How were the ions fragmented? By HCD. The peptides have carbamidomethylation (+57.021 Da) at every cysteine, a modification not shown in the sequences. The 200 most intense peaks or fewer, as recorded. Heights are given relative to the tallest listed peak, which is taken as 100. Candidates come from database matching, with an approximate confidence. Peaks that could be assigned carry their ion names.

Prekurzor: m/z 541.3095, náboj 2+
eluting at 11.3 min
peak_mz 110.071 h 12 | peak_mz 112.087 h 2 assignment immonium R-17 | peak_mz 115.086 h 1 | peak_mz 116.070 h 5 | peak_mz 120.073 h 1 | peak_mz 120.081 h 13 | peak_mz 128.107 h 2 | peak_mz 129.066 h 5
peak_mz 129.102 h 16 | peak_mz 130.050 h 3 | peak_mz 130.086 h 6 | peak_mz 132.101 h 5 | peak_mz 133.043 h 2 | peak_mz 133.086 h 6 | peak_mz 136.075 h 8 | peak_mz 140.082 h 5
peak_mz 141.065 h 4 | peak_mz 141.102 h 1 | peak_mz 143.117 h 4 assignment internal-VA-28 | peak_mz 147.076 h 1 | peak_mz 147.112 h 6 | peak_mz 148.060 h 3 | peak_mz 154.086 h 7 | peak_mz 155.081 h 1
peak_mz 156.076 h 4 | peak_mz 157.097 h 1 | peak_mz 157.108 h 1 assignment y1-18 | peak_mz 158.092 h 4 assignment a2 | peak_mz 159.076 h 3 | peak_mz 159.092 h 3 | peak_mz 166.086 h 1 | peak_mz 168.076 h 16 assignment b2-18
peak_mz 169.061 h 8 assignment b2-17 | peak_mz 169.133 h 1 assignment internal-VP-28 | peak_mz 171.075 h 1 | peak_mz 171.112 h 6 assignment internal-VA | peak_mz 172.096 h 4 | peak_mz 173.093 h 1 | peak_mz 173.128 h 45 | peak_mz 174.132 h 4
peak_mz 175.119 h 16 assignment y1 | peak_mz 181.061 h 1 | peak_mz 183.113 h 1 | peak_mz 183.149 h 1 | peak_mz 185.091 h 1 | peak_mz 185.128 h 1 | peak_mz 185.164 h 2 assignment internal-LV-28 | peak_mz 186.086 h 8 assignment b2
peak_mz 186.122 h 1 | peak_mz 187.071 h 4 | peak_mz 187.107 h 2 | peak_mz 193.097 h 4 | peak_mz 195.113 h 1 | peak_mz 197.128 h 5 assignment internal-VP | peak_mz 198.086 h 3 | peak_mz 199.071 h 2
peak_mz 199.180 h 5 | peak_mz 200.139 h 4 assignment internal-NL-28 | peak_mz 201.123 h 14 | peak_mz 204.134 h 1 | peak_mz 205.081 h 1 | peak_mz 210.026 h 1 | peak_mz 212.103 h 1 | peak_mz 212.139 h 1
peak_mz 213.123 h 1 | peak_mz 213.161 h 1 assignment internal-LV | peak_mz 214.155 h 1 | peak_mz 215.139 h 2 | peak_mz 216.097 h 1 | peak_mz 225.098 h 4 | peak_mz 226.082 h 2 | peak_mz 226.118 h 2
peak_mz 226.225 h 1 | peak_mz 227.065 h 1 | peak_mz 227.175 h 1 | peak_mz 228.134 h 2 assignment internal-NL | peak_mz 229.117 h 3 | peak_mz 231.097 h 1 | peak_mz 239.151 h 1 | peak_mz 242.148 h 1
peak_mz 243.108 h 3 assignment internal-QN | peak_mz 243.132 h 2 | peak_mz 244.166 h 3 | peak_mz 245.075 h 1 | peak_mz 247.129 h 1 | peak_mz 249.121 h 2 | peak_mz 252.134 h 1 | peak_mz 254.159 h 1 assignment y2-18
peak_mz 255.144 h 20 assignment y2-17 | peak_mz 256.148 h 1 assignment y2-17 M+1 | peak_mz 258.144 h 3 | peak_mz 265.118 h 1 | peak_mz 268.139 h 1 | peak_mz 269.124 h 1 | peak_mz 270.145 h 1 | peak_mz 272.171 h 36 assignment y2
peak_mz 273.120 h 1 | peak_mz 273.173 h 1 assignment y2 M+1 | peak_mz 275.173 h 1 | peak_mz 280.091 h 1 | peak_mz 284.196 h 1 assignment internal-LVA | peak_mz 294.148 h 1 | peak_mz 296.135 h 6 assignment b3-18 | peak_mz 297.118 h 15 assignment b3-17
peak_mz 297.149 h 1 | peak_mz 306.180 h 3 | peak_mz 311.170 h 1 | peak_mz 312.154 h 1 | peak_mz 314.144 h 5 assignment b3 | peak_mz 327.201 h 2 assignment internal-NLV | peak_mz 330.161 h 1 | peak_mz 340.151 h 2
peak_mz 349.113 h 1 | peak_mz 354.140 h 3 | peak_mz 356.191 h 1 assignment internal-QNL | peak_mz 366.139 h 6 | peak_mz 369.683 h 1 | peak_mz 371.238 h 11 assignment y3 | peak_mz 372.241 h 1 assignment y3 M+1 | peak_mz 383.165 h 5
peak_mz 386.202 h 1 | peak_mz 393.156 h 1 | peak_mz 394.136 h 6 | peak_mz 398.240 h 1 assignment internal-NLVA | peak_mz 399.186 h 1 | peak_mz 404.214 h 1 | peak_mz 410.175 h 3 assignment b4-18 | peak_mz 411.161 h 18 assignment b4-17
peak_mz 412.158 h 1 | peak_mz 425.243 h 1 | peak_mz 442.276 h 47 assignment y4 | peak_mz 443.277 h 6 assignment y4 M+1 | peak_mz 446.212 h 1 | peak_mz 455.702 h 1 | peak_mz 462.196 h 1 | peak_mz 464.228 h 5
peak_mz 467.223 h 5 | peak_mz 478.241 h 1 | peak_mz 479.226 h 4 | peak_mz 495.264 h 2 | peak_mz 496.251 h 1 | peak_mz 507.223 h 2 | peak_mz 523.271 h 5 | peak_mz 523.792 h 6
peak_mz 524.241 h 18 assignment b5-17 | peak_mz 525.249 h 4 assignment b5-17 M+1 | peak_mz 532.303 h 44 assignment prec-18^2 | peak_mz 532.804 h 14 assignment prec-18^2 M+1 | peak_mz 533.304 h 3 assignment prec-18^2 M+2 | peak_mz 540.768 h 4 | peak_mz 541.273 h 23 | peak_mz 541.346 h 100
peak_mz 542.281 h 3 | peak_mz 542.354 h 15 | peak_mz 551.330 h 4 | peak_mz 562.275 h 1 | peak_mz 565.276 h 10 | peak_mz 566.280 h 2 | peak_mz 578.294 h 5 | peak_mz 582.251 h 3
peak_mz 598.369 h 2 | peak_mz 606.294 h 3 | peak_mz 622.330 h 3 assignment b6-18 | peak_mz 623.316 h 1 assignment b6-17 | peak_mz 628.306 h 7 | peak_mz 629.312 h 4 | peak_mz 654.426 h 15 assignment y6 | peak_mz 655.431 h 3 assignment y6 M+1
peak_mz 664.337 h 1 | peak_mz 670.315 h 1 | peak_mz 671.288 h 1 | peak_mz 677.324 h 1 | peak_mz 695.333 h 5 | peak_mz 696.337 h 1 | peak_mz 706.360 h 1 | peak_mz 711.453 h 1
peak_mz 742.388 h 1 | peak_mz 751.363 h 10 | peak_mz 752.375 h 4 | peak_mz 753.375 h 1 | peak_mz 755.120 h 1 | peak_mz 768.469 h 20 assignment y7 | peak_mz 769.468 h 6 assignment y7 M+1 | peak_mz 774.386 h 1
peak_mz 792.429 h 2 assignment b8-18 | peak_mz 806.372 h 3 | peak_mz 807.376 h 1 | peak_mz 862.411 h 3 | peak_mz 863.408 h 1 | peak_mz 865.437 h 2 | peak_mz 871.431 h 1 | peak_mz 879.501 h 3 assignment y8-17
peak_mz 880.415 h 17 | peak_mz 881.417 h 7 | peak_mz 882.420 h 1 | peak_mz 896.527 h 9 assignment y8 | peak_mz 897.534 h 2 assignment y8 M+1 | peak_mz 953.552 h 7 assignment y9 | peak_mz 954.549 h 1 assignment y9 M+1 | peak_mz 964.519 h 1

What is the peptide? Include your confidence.
QGQNLVAVPR (high, 99%)

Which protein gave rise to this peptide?
Interleukin-36 gamma (IL36G, Q9NZH8), residues 38 to 47.

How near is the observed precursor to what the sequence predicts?
theoretical_mz=541.3093; error=+0.4 ppm.